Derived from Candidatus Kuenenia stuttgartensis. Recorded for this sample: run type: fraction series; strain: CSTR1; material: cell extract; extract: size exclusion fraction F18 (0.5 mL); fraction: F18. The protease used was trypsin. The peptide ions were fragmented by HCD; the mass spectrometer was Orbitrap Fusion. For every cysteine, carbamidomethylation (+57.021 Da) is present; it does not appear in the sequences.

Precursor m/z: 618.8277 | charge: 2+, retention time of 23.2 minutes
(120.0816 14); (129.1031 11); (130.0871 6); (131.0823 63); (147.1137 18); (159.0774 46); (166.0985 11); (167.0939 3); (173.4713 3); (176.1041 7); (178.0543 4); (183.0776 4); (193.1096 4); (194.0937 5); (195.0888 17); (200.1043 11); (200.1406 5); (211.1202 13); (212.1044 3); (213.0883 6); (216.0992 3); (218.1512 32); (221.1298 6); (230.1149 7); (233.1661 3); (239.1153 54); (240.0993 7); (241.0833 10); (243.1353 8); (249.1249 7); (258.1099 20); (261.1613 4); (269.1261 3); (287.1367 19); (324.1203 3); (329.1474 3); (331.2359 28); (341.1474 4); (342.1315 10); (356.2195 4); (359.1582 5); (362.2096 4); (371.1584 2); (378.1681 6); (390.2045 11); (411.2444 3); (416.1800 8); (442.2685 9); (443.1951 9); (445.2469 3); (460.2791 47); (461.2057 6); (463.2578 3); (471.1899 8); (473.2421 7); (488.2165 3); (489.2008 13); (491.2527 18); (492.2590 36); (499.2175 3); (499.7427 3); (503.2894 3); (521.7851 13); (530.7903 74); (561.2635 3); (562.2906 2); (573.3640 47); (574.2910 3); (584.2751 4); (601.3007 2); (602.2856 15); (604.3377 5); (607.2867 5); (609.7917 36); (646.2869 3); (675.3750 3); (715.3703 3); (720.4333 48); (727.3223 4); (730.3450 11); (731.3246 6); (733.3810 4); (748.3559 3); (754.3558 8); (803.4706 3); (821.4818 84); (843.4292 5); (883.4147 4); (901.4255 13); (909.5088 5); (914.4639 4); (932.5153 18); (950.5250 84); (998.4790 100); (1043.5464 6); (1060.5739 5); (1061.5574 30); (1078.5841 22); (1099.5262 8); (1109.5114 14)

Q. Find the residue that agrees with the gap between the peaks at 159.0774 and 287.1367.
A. Measured gap 128.0593 versus residue mass 128.0586: a match to glutamine (Q).

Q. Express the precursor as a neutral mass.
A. It is 1235.641 Da, since (m/z − 1.00728) × 2 gives that value.

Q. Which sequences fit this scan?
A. SAQETFIEIAK [very strong]

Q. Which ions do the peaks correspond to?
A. 120.0816 is immonium F, 129.1031 is y1-H2O, 130.0871 is y1-NH3, 131.0823 is a2, 147.1137 is y1, 159.0774 is b2, 200.1043 is int AQ, 200.1406 is y2-H2O, 218.1512 is y2, 221.1298 is int TF-CO, 230.1149 is int QE-CO, 233.1661 is int FI-CO, 240.0993 is int QE-H2O, 243.1353 is int IE, 249.1249 is int TF, 258.1099 is int QE, 261.1613 is int FI, 269.1261 is b3-H2O, 287.1367 is b3, 329.1474 is int AQE, 331.2359 is y3, 341.1474 is int QET-H2O, 356.2195 is int IEI, 359.1582 is int QET, 362.2096 is int TFI, 378.1681 is int ETF, 390.2045 is int FIE, 411.2444 is y7 2+, 416.1800 is b4, 442.2685 is y4-H2O, 460.2791 is y4, 491.2527 is int ETFI, 499.2175 is b5-H2O, 503.2894 is int FIEI, 530.7903 is y9-H2O 2+, 573.3640 is y5, 646.2869 is b6-H2O, 720.4333 is y6, 803.4706 is y7-H2O, 821.4818 is y7, 932.5153 is y8-H2O, 950.5250 is y8, 1060.5739 is y9-H2O, 1061.5574 is y9-NH3, 1078.5841 is y9

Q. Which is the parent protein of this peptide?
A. Thymidylate kinase (tmk, Q1PY20, Kuenenia stuttgartiensis), residues 189 to 199.